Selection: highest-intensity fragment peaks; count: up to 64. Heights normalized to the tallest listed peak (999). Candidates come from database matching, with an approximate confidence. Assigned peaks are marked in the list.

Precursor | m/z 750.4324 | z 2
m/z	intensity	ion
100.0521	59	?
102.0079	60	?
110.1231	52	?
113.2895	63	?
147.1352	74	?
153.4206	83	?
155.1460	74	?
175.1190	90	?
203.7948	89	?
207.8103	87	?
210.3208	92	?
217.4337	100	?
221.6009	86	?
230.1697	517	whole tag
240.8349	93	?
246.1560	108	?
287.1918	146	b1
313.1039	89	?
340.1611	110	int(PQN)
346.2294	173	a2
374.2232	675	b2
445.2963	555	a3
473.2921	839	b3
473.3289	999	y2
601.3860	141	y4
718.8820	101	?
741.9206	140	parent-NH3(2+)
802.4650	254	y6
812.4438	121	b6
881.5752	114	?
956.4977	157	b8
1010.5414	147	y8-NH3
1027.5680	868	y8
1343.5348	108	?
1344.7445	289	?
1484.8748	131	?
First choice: (tmt)-GSVPQNSGAPK(tmt)
Reliability: 0.99
Modified residues: a TMT 6/10/11-plex tag on the N-terminus and a TMT 6/10/11-plex tag on K11 | Error: -0.5 ppm | Matched intensity: 74% | Bond coverage: 8 of 10 | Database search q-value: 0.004 | Neutral mass: 1498.850 Da | Order not shown by the fragments: P4-Q5, P10-K11

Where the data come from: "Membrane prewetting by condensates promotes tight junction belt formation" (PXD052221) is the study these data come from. The sample material stems from Canis lupus familiaris. The proteins underwent trypsin digestion. Source instrument: Orbitrap Fusion Lumos.